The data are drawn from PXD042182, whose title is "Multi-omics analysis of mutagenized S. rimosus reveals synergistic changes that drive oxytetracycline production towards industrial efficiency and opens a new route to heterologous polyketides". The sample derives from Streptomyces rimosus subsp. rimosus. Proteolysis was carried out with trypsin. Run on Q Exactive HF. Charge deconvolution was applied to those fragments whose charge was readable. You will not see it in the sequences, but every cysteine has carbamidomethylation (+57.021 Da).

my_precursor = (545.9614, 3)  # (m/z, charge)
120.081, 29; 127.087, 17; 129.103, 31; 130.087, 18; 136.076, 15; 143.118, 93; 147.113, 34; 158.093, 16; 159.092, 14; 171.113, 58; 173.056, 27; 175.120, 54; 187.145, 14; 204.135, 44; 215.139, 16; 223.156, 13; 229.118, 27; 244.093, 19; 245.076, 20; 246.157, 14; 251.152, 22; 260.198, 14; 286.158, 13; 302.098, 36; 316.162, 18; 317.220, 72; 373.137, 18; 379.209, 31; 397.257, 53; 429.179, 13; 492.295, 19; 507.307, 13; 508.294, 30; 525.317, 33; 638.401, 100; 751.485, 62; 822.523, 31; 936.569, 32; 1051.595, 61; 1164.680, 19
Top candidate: VAGDELDNAIIQHIK (99%)
Mods: none
Monoisotopic mass: 1634.8628 Da
Precursor error: -0.3 ppm
Matched intensity: 72%
Bonds covered: 11 of 14
Protein's organism: Streptomyces rimosus
Order not shown by the fragments: V1-A2, G3-E5
Matched peaks:
m/z 129.10: y1-H2O
m/z 130.09: y1-NH3
m/z 143.12: a2
m/z 147.11: y1
m/z 171.11: b2
m/z 173.06: int GD
m/z 223.16: int HI-CO
m/z 229.12: int LD
m/z 244.09: int AGD
m/z 245.08: int DE
m/z 251.15: int HI
m/z 260.20: y2
m/z 302.10: int GDE
m/z 373.14: int AGDE
m/z 379.21: int IQH
m/z 397.26: y3
m/z 492.30: int IIQH
m/z 507.31: y4-H2O
m/z 508.29: y4-NH3
m/z 525.32: y4
m/z 638.40: y5
m/z 751.49: y6
m/z 822.52: y7
m/z 936.57: y8
m/z 1051.60: y9
m/z 1164.68: y10